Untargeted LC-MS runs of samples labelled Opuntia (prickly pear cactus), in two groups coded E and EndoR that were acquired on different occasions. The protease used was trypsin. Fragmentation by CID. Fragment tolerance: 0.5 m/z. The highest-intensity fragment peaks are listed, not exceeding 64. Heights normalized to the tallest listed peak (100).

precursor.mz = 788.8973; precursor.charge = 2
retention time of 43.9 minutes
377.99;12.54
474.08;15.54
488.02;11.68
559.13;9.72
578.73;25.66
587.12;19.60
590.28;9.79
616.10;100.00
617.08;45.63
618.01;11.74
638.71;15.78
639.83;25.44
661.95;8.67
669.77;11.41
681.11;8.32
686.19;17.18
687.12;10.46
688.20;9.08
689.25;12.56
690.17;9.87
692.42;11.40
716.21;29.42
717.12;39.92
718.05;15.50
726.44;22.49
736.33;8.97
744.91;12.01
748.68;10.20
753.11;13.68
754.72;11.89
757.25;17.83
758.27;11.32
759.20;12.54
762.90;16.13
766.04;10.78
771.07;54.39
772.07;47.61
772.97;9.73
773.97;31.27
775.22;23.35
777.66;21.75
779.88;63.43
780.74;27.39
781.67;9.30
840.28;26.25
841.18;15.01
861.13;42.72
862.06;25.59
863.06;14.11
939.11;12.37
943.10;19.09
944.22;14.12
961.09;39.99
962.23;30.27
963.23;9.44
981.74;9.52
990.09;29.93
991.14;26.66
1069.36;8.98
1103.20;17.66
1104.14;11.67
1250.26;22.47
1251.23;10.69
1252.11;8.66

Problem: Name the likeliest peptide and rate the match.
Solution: VVGAFLESGTPEENK (prob. 0.99)

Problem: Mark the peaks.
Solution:
mz,ion
616.10,y5
717.12,y6
773.97,y7
861.13,y8
990.09,y9
1103.20,y10
1250.26,y11
474.08,b5
587.12,b6
716.21,b7
961.09,b10
559.13,a6
779.88,prec-H2O++
617.08,y5 13C
718.05,y6 13C
862.06,y8 13C
962.23,b10 13C
1104.14,y10 13C
1251.23,y11 13C

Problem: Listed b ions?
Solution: b5, b6, b7 and b10.

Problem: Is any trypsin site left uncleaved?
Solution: It has none.

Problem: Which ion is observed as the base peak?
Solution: The annotation at m/z 616.10 is y5, which stands for the last 5 residues (PEENK), charge 1+.